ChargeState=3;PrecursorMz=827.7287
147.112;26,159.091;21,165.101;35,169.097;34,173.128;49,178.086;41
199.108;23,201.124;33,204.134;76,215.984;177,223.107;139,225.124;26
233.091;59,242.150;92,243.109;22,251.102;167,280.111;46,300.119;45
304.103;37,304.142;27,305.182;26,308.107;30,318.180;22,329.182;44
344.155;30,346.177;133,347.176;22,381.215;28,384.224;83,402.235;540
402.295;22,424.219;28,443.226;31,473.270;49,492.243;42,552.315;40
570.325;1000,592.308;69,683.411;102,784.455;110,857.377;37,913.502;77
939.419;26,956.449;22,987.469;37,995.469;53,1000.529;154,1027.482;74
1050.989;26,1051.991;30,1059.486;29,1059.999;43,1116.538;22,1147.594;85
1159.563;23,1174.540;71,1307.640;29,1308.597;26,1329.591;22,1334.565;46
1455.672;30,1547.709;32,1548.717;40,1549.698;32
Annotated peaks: no ion series assigned
Peptide call: unassigned
Measured neutral mass: 2480.164 Da

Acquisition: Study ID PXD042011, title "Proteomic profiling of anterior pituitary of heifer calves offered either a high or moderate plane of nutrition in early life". The sample analysed here came from Bos taurus. Recorded for this sample: material: anterior pituitary; time: 21 weeks of age. The digest was prepared with trypsin. Spectra from Q Exactive HF, fragmentation method HCD.